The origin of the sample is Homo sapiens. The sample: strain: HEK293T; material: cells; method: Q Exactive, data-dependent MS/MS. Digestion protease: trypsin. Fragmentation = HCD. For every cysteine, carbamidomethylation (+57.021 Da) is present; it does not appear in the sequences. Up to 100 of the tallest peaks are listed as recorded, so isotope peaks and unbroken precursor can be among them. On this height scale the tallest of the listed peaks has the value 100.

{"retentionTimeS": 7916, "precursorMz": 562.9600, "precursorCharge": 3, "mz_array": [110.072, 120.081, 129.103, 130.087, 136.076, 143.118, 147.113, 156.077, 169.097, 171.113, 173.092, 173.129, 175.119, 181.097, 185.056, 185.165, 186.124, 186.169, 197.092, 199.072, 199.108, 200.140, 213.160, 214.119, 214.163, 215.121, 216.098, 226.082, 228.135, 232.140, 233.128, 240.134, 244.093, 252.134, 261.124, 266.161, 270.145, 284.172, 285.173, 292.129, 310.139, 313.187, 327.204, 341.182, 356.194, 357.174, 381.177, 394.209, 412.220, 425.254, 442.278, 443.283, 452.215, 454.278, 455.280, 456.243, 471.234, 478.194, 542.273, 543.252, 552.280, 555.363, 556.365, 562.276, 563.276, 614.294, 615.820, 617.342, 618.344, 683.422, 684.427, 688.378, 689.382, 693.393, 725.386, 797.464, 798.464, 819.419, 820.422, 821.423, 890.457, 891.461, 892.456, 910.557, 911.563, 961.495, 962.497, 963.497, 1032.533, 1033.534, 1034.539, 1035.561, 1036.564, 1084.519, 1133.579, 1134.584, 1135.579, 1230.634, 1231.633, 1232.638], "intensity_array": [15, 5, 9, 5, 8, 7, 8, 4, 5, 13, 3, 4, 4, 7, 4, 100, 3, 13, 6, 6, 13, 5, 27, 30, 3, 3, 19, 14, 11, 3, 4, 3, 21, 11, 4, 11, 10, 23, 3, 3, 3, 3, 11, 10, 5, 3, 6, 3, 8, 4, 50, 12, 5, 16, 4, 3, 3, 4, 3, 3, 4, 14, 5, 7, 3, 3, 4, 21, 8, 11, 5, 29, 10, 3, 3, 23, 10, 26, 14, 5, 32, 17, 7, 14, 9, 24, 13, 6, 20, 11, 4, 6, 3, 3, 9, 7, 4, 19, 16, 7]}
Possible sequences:
1) VINEPTAAAMAYGLHK isolated at M+1 (0.90)
Modified residues: none
Chemical formula: C75H120N20O22S
Calculated mass: 1684.8607 Da
Intensity explained: 73%
Backbone bonds with an ion: 13 of 15
Protein match: Heat shock 70 kDa protein 13 (HSPA13, P48723)
Protein positions: 200-215
Species: Homo sapiens
Observed mass: 1685.858 Da (M+1 peak)
What each peak is: 110.07 imm. H, 129.10 y1-H2O, 130.09 y1-NH3, 136.08 imm. Y, 143.12 internal GL-CO, 147.11 y1, 171.11 internal GL, 173.09 internal TA, 181.10 internal PT-H2O, 185.17 a2, 186.17 a2 13C, 199.11 internal PT, 200.14 internal IN-CO, 213.16 b2, 214.12 internal AAA, 214.16 b2 13C, 215.12 internal AAA 13C, 216.10 internal NE-CO, 226.08 internal NE-H2O, 228.14 internal IN, 244.09 internal NE, 252.13 internal PTA-H2O, 266.16 y2-H2O, 270.15 internal PTA, 284.17 y2, 285.17 y2 13C, 292.13 internal AYG, 327.20 b3, 341.18 internal PTAA, 357.17 internal INE, 412.22 internal PTAAA, 454.28 y4, 455.28 y4 13C, 456.24 b4, 471.23 internal YGLH, 615.82 y12 2+, 617.34 y5, 618.34 y5 13C, 688.38 y6, 689.38 y6 13C, 725.39 b7, 819.42 y7, 820.42 y7 13C, 821.42 y7 13C2, 890.46 y8, 891.46 y8 13C, 961.50 y9, 962.50 y9 13C, 963.50 y9 13C2, 1032.53 y10, 1033.53 y10 13C, 1034.54 y10 13C2, 1133.58 y11, 1134.58 y11 13C, 1135.58 y11 13C2, 1230.63 y12, 1231.63 y12 13C, 1232.64 y12 13C2